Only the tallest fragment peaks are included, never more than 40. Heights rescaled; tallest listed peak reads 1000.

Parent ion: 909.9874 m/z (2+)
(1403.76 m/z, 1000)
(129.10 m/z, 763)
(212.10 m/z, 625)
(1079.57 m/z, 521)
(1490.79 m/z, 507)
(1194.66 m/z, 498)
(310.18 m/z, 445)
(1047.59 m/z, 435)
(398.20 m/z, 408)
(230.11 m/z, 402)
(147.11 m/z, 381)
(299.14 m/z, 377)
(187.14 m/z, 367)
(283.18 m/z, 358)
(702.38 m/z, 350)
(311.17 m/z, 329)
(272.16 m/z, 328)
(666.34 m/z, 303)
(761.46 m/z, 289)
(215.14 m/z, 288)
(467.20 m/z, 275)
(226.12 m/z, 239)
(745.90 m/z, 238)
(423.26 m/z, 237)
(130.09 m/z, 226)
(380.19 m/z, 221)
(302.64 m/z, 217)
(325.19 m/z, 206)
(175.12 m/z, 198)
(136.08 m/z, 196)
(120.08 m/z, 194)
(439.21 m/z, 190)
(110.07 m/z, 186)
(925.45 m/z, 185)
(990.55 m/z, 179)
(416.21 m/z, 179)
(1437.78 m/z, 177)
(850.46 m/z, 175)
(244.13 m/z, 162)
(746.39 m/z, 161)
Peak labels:
y1 +K	147.11
y5	666.34
y7 +AI	850.46
y9 +TQ	1079.57
y12 +PNI	1403.76
y12++	702.38
y13 +S	1490.79
y13++	745.90
b3 +AGT	230.11
b5 +VS	416.21
y1-H2O	129.10
y1-NH3	130.09
b3-H2O	212.10
b4-H2O	311.17
b5-H2O	398.20
int(IT-CO)	187.14
int(IT)	215.14
int(SPN)	299.14
int(PNI)	325.19
Imm-F	120.08
Leading candidate: AGTVSPNITQAIDEFKK
Estimated probability: 0.90
Competing matches: n/a
Calculated mass: 1817.9523 Da
Bond coverage: 7 of 16
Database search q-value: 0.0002
Taxon: Brachypodium distachyon

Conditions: The sample comes from Brachypodium distachyon. Conditions of this sample: material: leaf; health: healthy; extract: co-immunoprecipitation eluate, in-gel trypsin digest. Proteolytic enzyme: trypsin. Measured on Q Exactive HF (HCD).